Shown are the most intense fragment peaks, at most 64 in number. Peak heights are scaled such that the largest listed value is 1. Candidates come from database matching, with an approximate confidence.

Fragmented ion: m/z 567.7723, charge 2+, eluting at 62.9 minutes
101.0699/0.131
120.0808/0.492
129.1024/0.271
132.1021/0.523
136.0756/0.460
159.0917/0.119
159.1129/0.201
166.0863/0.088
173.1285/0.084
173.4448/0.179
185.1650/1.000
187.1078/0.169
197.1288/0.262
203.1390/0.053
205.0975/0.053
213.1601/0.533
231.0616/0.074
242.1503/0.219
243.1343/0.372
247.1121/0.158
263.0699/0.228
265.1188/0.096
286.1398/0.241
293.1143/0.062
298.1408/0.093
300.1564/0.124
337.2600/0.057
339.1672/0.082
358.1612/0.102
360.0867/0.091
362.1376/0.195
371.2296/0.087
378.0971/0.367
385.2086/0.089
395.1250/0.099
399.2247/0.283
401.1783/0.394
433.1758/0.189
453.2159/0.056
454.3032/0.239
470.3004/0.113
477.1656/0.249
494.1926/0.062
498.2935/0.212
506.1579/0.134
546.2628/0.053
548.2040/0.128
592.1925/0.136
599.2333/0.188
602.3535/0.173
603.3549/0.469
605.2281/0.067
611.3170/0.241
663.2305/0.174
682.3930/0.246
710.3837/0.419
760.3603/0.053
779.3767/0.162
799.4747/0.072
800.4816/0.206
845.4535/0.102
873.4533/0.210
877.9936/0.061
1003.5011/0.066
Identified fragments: 132.1021 is y1 +L; 213.1601 is b2 +VL; 399.2247 is b4 +AD; 498.2935 is b5 +V; 760.3603 is b7 +M(ox)D; 242.1503 is y2-H2O; 243.1343 is y2-NH3; 358.1612 is y3-NH3; 185.1650 is a2; 371.2296 is a4; 470.3004 is a5; 286.1398 is int(ADV); 300.1564 is int(LAD); 362.1376 is int(DVM(ox)); 378.0971 is int(M(ox)DD); 433.1758 is int(ADVM(ox)); 477.1656 is int(DVM(ox)D); 506.1579 is int(M(ox)DDQ); 101.0699 is Q immonium
Sequence: VLADVM(ox)DDQL - 0.99
Mods: oxidation on M6
Mass error: +2.3 ppm
Matched intensity: 41%
Bond coverage: 5 of 9
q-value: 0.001
From protein: Protein virilizer homolog (VIRMA, Q69YN4)
Protein positions: 1519-1528
Species: Homo sapiens
Residues whose order the peaks leave open: V1-L2, A3-D4, M6-D7, D8-Q9

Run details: The material is from Homo sapiens. No protease was used to prepare these peptides. The peptides were measured on Orbitrap Fusion.